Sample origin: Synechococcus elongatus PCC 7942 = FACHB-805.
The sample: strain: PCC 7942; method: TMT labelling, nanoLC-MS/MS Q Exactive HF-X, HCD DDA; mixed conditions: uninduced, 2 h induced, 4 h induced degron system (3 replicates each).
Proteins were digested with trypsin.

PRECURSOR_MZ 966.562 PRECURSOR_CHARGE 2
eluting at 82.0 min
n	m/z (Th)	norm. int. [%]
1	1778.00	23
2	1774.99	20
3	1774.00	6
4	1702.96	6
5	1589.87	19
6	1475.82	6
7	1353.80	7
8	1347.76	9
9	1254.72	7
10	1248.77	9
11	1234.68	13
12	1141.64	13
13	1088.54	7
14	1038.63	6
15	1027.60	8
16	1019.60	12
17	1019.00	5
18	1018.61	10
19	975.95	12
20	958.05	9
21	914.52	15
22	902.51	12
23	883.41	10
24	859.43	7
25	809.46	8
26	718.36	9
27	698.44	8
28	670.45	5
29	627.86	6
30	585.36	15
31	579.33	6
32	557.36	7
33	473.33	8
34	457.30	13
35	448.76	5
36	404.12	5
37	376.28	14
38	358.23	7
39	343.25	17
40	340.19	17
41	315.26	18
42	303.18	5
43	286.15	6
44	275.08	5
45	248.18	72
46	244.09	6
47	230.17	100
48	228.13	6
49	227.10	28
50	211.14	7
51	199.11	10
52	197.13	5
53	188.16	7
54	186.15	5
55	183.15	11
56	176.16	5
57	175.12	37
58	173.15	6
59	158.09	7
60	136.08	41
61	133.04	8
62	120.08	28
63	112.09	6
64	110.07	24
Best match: [TMT6plex]-INQLSELNLVYLQR
Estimated confidence: firm, 99%
Explained intensity: 49%
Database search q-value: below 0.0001
Protein: Heat shock protein DnaJ-like (Synpcc7942_0812, Q31Q25)
Precursor neutral mass: 1931.109 Da
Annotated peaks:
  230.17 intact tag
  136.08 Imm-Y
  175.12 y1
  1589.87 y13
  315.26 a1
  343.25 b1
  914.52 b6
  585.36 b3
  1141.64 b8
  457.30 b2
  1234.68 y10
  1019.60 y8 isotope
  1018.61 y8
  1347.76 y11
  958.05 prec-17^2
  698.44 b4
  1027.60 b7
  557.36 a3
  1254.72 b9
  158.09 y1-17
  1353.80 b10
  286.15 y2-17
  1475.82 y12
  112.09 Imm-R-17
  579.33 y4
  303.18 y2
  670.45 a4